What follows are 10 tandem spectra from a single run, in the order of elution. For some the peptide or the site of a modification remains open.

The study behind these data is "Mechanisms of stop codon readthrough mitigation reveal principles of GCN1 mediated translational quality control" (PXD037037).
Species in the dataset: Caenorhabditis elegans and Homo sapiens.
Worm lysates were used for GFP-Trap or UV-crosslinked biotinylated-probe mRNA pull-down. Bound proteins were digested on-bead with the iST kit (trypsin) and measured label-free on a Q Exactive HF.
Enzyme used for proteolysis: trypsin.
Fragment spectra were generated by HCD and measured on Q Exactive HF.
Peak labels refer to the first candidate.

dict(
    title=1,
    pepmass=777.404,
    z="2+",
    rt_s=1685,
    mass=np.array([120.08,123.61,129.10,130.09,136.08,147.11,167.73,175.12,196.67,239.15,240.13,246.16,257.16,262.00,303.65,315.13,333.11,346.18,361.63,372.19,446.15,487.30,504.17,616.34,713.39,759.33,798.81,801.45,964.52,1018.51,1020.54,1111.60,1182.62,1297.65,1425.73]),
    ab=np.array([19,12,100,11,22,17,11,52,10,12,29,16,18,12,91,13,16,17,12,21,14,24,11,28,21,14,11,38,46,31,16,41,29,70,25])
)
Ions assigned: 175.12 is y_1 +R | 246.16 is y_2 +A | 487.30 is y_4 +QL | 616.34 is y_5 +E | 801.45 is y_6 +K[+57.0215] | 964.52 is y_7 +Y | 1111.60 is y_8 +F | 1182.62 is y_9 +A | 1297.65 is y_10 +D | 1425.73 is y_11 +Q | 257.16 is b_2 +KQ | 372.19 is b_3 +D | 239.15 is b_2-H2O | 240.13 is b_2-NH3 | 315.13 is int QDA | 120.08 is immonium F | 136.08 is immonium Y
Putative peptide: KQDAFYK[+57.0215]EQLAR [moderate]

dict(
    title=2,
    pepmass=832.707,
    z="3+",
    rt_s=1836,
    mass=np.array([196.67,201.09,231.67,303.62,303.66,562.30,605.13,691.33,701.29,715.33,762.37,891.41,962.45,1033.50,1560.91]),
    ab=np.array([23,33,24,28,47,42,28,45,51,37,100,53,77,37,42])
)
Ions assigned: 562.30 is y_5 | 691.33 is y_6 +E | 762.37 is y_7 +A | 891.41 is y_8 +E | 962.45 is y_9 +A | 1033.50 is y_10 +A | 715.33 is b_7 | 201.09 is int EA
Putative peptide: ARSEAAEAGNGAETM[+15.9949]AAEAESAQTR isolated at M+1 [high]
Intensity explained: 63%; Protein's organism: Homo sapiens; Order not shown by the fragments: A1-E7, A8-M15, S21-R25

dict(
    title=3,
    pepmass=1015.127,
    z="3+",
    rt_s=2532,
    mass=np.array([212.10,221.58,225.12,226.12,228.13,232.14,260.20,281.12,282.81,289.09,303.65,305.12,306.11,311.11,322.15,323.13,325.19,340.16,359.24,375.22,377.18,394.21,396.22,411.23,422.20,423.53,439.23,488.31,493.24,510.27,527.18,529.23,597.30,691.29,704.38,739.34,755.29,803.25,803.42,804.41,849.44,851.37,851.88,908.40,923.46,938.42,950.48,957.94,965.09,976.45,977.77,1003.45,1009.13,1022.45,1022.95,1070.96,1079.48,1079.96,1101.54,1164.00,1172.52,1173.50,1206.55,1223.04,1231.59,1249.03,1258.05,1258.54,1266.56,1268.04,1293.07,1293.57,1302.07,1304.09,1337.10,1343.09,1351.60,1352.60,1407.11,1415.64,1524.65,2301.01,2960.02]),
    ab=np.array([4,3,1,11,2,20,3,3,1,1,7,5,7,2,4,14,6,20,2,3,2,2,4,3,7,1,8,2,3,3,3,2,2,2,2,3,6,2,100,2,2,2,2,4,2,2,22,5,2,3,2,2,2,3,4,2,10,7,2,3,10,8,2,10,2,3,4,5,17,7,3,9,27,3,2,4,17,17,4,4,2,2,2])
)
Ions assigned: 232.14 is y_2 +GR | 739.34 is y_13++ | 851.37 is y_15++ +SH | 908.40 is y_16++ +N | 957.94 is y_17++ +V | 1022.45 is y_18++ +E | 1079.48 is y_19++ +N | 1172.52 is y_20++ +W | 1223.04 is y_21++ +T | 1266.56 is y_22++ +S | 1302.07 is y_23++ +A | 1351.60 is y_24++ +V | 1415.64 is y_25++ +Q | 212.10 is b_2 +NP | 340.16 is b_3 +Q | 439.23 is b_4 +V | 510.27 is b_5 +A | 597.30 is b_6 +S | 1070.96 is y_19-NH3++ | 1164.00 is y_20-NH3++ | 1258.05 is y_22-NH3++ | 1293.07 is y_23-H2O++ | 1293.57 is y_23-NH3++ | 1343.09 is y_24-NH3++ | 1407.11 is y_25-NH3++ | 322.15 is b_3-H2O | 323.13 is b_3-NH3 | 422.20 is b_4-NH3 | 493.24 is b_5-NH3 | 411.23 is a_4 | 226.12 is int PQ | 228.13 is int QV | 289.09 is int QC[+57.0215] | 325.19 is int PQV | 396.22 is int PQVA | 851.88 is y_15++ iso1 | 1022.95 is y_18++ iso1
Putative peptide: NPQVASTWNEVNSHSNAQC[+57.0215]VSNNRDGR isolated at M+2 [very high]
Intensity explained: 49%; Protein's organism: Homo sapiens; Order not shown by the fragments: N1-P2, S13-H14, S15-D25, G26-R27

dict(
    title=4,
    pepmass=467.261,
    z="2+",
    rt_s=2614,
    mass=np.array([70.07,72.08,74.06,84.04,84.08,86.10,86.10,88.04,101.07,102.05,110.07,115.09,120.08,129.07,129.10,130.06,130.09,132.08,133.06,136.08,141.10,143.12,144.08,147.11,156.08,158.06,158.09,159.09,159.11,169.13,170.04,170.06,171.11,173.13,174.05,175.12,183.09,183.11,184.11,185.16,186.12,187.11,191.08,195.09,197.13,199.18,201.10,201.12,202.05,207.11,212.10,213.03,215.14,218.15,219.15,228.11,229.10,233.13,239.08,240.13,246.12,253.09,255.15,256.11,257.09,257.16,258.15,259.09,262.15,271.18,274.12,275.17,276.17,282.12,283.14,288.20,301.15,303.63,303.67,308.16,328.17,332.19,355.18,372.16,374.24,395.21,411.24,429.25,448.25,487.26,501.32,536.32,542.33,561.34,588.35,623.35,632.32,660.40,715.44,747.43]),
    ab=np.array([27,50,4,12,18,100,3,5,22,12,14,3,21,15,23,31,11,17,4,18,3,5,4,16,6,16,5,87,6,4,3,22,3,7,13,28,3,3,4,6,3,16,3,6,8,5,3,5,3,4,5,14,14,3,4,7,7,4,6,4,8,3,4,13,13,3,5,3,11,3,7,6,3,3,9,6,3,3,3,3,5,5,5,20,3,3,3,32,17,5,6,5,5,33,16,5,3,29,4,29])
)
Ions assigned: 175.12 is y_1 +R | 262.15 is y_2 +S | 448.25 is y_3 +K[+58.0055] | 561.34 is y_4 +L | 660.40 is y_5 +V | 747.43 is y_6 +S | 274.12 is b_2 +WS | 158.09 is y_1-NH3 | 256.11 is b_2-H2O | 355.18 is b_3-H2O | 246.12 is a_2 | 72.08 is immonium V | 86.10 is immonium L/I | 159.09 is immonium W
Putative peptide: WSVLK[+58.0055]SR [moderate]

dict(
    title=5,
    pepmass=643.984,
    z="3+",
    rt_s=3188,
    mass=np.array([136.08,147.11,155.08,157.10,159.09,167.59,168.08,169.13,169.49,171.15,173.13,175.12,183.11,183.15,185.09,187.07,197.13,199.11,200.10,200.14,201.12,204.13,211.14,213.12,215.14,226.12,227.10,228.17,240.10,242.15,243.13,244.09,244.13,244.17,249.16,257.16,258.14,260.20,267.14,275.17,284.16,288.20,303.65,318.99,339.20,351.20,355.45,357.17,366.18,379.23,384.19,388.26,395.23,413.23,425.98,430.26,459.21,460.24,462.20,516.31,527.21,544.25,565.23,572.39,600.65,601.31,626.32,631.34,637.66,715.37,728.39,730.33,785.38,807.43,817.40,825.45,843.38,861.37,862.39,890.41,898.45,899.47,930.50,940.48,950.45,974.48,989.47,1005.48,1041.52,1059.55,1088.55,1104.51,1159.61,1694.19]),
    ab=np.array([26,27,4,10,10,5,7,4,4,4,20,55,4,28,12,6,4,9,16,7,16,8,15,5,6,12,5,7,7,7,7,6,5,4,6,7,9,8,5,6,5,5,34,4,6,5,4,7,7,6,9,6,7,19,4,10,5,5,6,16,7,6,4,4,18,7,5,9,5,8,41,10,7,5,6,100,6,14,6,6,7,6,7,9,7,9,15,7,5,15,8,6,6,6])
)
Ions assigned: 175.12 is y_1 +R | 516.31 is y_4 +LLD | 631.34 is y_5 +D | 728.39 is y_6 +P | 825.45 is y_7 +P | 413.23 is y_7++ | 940.48 is y_8 +D | 244.13 is b_2 +KD | 730.33 is b_7 | 861.37 is b_8 +M | 989.47 is b_9 +K | 1104.51 is b_10 +D | 807.43 is y_7-H2O | 226.12 is b_2-H2O | 227.10 is b_2-NH3 | 527.21 is b_5-NH3 | 843.38 is b_8-H2O | 544.25 is b_10-NH3++ | 462.20 is int SMKD
Putative peptide: KDGENVSMKDPPDLLDR isolated at M+1 [very high]
Intensity explained: 36%; Protein's organism: Homo sapiens; Order not shown by the fragments: K1-D2, G3-S7, L14-D16

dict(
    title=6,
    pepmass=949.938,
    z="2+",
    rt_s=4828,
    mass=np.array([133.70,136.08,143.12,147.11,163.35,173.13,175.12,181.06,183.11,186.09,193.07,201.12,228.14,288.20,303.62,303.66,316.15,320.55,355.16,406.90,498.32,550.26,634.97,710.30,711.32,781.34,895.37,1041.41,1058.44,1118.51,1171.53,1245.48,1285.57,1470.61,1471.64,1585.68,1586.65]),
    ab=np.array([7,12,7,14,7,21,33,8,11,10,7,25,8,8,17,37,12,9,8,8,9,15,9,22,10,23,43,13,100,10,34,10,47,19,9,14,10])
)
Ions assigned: none
Putative peptide: none found

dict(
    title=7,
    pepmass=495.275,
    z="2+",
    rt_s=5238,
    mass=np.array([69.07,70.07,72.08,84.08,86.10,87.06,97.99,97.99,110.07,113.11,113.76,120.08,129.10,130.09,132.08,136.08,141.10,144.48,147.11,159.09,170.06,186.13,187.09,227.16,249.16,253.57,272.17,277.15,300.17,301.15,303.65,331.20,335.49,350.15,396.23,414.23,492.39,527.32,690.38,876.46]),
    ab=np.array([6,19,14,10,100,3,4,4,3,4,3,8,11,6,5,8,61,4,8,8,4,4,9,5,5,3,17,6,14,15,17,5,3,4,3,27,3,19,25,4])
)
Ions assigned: 147.11 is y_1 +K | 301.15 is y_3 +D[-18.0106]G | 414.23 is y_4 +L | 527.32 is y_5 +L | 690.38 is y_6 +Y | 876.46 is y_7 +W | 300.17 is b_2 +IW | 129.10 is y_1-H2O | 130.09 is y_1-NH3 | 186.13 is y_2-H2O | 396.23 is y_4-H2O | 272.17 is a_2 | 249.16 is int YL-CO | 277.15 is int YL | 350.15 is int WY | 84.08 is immonium K-NH3 | 86.10 is immonium L/I | 136.08 is immonium Y | 159.09 is immonium W
Putative peptide: IWYLLD[-18.0106]GK [high]
Intensity explained: 61%; Protein's organism: Homo sapiens; Order not shown by the fragments: D6-G7

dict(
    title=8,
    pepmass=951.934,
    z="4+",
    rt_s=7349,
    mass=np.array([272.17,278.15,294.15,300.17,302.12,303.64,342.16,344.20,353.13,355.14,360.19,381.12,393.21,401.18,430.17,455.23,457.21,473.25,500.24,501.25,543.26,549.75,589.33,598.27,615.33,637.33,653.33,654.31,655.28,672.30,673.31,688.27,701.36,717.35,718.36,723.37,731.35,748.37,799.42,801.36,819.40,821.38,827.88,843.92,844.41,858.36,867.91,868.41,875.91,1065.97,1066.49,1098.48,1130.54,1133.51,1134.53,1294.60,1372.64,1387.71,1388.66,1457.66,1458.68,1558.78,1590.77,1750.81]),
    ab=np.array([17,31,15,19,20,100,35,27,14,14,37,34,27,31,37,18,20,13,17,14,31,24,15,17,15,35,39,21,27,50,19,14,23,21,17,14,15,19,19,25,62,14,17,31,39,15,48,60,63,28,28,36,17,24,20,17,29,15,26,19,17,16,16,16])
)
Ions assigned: 294.15 is y_2 +M[+15.9949]K | 457.21 is y_3 +Y | 653.33 is y_5 +PV | 1750.81 is y_14 | 875.91 is y_14++ | 1065.97 is y_17++ +YGC[+57.0215] | 344.20 is b_3 +VLM | 701.36 is b_6 +VEE | 393.21 is y_3-CH4SO | 589.33 is y_5-CH4SO
Putative peptide: VLMVEEPSMN[+0.9840]LEWLYGC[+57.0215]PPPYHTFEEPVYM[+15.9949]K isolated at M+2 [very low] / VLMVEEPSMNLEWLYGC[+57.0215]PPPYHTFEEPVYM[+15.9949]K isolated at M+3 [very low] / VLM[+15.9949]VEEPSMNLEWLYGC[+57.0215]PPPYHTFEEPVYMK isolated at M+3 [very low]

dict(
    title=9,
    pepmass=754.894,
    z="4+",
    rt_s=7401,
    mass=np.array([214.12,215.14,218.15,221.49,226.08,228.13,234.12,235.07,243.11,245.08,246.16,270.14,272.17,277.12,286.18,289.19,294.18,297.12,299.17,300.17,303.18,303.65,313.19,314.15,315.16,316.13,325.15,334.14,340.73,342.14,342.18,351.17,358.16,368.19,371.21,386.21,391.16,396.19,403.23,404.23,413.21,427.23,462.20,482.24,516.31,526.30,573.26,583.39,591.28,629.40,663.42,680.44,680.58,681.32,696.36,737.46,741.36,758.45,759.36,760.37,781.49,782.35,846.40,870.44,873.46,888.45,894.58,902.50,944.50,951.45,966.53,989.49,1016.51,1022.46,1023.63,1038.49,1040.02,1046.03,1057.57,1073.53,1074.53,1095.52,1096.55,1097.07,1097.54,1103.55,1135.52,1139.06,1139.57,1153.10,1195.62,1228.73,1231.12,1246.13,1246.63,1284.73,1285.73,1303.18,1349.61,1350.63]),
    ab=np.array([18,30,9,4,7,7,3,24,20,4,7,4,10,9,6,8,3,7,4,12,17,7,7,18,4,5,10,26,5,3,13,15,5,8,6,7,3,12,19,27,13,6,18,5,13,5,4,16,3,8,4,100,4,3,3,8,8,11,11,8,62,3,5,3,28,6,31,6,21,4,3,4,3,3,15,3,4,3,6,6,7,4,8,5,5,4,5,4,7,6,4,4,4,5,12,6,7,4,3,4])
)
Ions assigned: none
Putative peptide: not identified

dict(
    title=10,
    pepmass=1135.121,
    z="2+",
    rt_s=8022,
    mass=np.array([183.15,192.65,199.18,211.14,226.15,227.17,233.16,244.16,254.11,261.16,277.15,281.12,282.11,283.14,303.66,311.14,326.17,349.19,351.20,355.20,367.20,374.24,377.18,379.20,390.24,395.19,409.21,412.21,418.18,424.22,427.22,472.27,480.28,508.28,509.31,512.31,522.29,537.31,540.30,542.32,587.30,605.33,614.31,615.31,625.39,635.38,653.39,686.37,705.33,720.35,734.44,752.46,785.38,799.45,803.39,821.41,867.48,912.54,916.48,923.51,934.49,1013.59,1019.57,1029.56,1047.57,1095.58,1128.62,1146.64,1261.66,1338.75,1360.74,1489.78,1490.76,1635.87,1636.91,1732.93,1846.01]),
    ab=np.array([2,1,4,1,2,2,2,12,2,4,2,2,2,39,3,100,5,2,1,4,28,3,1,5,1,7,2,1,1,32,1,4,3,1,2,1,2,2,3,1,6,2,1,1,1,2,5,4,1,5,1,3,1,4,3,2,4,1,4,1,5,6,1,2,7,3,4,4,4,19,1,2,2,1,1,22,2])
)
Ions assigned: 244.16 is y_2 +PK | 472.27 is y_4 +VE | 587.30 is y_5 +D | 686.37 is y_6 +V | 799.45 is y_7 +L | 912.54 is y_8 +L | 1013.59 is y_9 +T | 1128.62 is y_10 +D | 1338.75 is y_12 +PL | 1635.87 is y_15 +D[-18.0106]SL | 1732.93 is y_16 +P | 1846.01 is y_17 +L | 923.51 is y_17++ | 311.14 is b_2 +YF | 424.22 is b_3 +I | 537.31 is b_4 +L | 226.15 is y_2-H2O | 355.20 is y_3-H2O | 283.14 is a_2 | 509.31 is a_4 | 183.15 is int LP-CO | 199.18 is int IL-CO | 211.14 is int LP | 227.17 is int IL | 233.16 is int FI-CO | 261.16 is int FI | 282.11 is int PD[-18.0106]S | 326.17 is int PLD | 374.24 is int FIL | 395.19 is int LPD[-18.0106]S | 427.22 is int PLDT | 540.30 is int PLDTL | 605.33 is int PD[-18.0106]SLPL | 653.39 is int PLDTLL
Putative peptide: YFILPD[-18.0106]SLPLDTLLVDVEPK [moderate] / YFILPDS[-18.0106]LPLDTLLVDVEPK [very low]
Protein's organism: Homo sapiens